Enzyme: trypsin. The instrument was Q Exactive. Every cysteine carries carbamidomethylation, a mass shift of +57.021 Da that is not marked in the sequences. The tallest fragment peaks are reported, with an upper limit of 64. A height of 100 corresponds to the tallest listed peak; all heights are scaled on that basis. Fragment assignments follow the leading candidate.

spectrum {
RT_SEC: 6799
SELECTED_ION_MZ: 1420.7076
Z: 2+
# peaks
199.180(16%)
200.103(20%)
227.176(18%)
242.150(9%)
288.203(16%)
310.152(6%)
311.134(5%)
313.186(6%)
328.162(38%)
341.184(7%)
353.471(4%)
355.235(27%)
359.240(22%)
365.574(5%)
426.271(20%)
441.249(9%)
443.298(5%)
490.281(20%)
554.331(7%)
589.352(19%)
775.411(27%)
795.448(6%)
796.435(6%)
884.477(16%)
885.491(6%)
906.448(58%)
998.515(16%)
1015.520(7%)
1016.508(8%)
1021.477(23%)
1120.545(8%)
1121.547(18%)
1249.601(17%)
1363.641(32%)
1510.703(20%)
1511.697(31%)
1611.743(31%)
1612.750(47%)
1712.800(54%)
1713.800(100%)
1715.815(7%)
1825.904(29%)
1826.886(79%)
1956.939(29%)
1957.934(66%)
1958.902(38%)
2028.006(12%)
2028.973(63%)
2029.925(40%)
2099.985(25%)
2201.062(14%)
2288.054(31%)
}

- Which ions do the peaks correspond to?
  199.180 (a_2) | 200.103 (int. QA) | 227.176 (b_2) | 242.150 (int. IQ) | 288.203 (y_2) | 313.186 (int. IQA) | 328.162 (int. QAQ) | 355.235 (b_3) | 359.240 (y_3) | 426.271 (b_4) | 441.249 (int. IQAQ) | 490.281 (y_4) | 554.331 (b_5) | 589.352 (y_5) | 775.411 (y_7) | 795.448 (b_8-H2O) | 796.435 (b_8-NH3) | 884.477 (b_9) | 906.448 (y_8) | 998.515 (b_10-NH3) | 1015.520 (b_10) | 1021.477 (y_9) | 1120.545 (y_10) | 1249.601 (y_11) | 1363.641 (y_12) | 1510.703 (y_13) | 1511.697 (y_13 isotope) | 1611.743 (y_14) | 1612.750 (y_14 isotope) | 1712.800 (y_15) | 1713.800 (y_15 isotope) | 1825.904 (y_16) | 1956.939 (y_17) | 1957.934 (y_17 isotope)

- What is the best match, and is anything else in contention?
  - LIQAQSTAAMLTTFNEVDMGEVMALR, 0.99

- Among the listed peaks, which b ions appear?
  b2, b3, b4, b5, b9 and b10.

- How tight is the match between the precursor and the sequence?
  Calculated m/z 1420.7032 implies an error of +3.1 ppm.

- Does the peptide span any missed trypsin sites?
  Missed cleavages: none.

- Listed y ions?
  y2, y3, y4, y5, y7, y8, y9, y10, y11, y12, y13, y14, y15, y16 and y17.